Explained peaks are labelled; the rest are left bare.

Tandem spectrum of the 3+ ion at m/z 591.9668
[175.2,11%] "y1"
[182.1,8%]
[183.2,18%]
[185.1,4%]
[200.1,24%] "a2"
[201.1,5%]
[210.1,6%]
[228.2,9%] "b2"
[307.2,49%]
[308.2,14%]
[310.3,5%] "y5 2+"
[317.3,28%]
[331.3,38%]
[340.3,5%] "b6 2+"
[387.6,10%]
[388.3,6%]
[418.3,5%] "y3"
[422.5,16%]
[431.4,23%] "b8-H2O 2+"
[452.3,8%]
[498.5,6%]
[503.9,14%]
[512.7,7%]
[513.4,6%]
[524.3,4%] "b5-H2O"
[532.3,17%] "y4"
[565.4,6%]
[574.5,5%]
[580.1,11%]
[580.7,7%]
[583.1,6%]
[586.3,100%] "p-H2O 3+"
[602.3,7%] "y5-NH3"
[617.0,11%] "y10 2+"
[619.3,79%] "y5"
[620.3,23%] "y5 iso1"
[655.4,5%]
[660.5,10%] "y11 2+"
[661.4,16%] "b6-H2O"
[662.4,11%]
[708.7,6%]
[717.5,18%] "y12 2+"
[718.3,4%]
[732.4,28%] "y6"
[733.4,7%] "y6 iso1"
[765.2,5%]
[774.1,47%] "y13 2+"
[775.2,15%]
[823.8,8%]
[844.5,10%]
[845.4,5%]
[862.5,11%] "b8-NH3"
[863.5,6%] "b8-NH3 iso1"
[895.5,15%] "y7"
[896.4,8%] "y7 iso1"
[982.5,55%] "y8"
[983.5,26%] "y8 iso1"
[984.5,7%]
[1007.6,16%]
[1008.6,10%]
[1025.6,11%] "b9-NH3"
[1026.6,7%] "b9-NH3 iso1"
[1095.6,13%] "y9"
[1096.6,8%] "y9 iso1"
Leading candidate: QVINSHISYISNQDR [confident]
Elemental formula: C75H120N24O26
Calculated monoisotopic mass: 1772.8806 Da
Precursor error: -1.1 ppm
Share of listed intensity explained: 62%
Bonds covered: 12 of 14
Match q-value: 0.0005
Species: Ruminiclostridium cellulolyticum
Order taken from the database: Q1-V2, Q13-D14

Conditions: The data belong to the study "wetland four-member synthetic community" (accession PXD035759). Conditions of this sample: organism: Ruminiclostridium cellulolyticum + Desulfovibrio vulgaris + Methanospirillum hungatei + Methanosaeta concilii; strain: H10 + Hildenborough + JF-1 + GP6; material: cells (quad-culture cell pellet); medium: modified VM medium with 10 g/L cellulose. The peptides result from digestion with trypsin. For these measurements the instrument was LTQ Orbitrap Elite and fragmentation was done by HCD. Expect fragment mass errors of up to 0.5 m/z.